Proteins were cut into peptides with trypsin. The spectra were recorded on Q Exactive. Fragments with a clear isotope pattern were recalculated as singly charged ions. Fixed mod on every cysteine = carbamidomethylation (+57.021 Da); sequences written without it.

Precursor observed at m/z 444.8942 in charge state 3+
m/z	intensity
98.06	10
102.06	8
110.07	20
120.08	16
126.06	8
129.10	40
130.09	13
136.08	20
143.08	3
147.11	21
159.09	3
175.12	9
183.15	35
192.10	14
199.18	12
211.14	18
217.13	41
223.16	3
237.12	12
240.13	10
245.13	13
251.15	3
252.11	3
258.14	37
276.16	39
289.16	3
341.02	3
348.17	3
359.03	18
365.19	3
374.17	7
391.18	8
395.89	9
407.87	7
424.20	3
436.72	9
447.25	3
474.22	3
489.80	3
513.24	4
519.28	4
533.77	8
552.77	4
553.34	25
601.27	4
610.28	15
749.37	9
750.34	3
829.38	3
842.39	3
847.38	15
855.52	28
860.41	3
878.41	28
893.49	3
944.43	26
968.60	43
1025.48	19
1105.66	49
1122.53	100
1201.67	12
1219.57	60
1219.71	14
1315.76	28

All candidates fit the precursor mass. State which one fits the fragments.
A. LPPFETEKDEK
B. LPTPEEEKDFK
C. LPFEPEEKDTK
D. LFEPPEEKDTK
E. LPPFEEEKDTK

The answer is A. Match counts for b and y ions: 11 for A, 4 for B, 6 for C, 4 for D and 9 for E.

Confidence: very strong
Ions assigned:
102.06 → imm E
120.08 → imm F
129.10 → y1-H2O
130.09 → y1-NH3
147.11 → y1
183.15 → a2
211.14 → b2
217.13 → int PF-CO
245.13 → int PF
258.14 → y2-H2O
276.16 → y2
391.18 → y3
474.22 → int TEKD
513.24 → y8++
519.28 → y4
552.77 → y9-H2O++
749.37 → y6
878.41 → y7
1025.48 → y8
1122.53 → y9
1219.57 → y10